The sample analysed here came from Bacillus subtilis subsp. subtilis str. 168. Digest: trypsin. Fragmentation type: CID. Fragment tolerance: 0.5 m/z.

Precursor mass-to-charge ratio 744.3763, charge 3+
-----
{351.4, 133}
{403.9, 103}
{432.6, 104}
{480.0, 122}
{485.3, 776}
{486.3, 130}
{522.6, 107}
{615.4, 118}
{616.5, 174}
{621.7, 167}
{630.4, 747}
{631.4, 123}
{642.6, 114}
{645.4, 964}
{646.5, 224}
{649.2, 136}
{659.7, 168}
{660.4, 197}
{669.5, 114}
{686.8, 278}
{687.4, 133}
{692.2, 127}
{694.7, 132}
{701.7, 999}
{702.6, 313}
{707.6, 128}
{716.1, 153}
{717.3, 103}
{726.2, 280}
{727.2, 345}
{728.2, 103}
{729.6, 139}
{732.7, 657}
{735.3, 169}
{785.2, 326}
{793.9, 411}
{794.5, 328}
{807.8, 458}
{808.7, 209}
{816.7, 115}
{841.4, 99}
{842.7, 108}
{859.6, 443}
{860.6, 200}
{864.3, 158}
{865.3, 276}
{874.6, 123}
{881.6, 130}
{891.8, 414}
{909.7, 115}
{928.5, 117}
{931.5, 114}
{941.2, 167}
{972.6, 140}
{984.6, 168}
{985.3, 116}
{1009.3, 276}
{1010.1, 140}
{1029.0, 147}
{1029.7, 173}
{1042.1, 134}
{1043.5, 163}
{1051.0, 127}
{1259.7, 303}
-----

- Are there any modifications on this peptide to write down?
  Yes, the peptide carries carbamidomethylation on C16.

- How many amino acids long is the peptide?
  20 amino acid residues.

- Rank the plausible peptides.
  MNSVDLTADLQALLTC[Carbamidomethyl]PNVR, probability 99%

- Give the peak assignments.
  * 485.3 = y4
* 486.3 = y4 iso1
* 630.4 = b12++
* 645.4 = y5
* 646.5 = y5 iso1
* 660.4 = b6
* 785.2 = b15-H2O++
* 793.9 = b15++
* 859.6 = y7
* 860.6 = y7 iso1
* 972.6 = y8
* 1029.0 = b19++
* 1043.5 = y9 or b10-NH3
* 1259.7 = b12